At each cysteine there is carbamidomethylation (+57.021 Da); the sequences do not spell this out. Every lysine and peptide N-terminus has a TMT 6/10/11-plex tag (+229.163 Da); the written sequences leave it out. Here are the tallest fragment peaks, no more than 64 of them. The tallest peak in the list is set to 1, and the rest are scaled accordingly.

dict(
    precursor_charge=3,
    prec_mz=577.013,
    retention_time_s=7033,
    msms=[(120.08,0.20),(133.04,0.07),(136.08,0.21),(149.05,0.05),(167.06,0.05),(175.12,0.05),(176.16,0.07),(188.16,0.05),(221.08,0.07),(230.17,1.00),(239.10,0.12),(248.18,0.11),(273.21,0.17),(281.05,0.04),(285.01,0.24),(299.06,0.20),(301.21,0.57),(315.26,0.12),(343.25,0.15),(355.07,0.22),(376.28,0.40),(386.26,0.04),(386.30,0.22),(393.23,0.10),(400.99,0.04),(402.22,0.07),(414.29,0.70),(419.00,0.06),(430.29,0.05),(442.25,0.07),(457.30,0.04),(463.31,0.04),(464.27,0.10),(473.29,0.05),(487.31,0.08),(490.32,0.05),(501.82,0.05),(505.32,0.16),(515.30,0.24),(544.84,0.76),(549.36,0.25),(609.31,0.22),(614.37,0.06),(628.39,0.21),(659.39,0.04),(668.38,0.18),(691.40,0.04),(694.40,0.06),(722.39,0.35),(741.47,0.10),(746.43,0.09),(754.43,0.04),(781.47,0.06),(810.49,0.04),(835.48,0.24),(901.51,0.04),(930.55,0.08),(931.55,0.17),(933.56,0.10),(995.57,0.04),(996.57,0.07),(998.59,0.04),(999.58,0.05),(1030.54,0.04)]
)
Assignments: 136.08 is Imm-Y | 230.17 is whole tag | 376.28 is y1 | 393.23 is b1 | 487.31 is y2-H2O | 505.32 is y2 | 609.31 is b3 | 668.38 is y3 | 694.40 is a4 | 722.39 is b4 | 781.47 is y4 | 835.48 is b5 | 930.55 is b6-H2O
Assignment: YSELIILYEK
Est. probability: 0.99
Could also be: n/a
Modifications: only the fixed ones; Intensity explained: 33%; Cleavages seen: 8 of 9; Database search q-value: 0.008; Order not shown by the fragments: S2-E3

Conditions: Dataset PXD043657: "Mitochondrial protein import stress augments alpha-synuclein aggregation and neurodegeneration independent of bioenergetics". Source species: Mus musculus. Sample details: material: spinal cord, Triton X-100 insoluble fraction; extract: 0.5% Triton X-100 insoluble fraction. Proteins were digested with trypsin. Instrument | Orbitrap Fusion Lumos.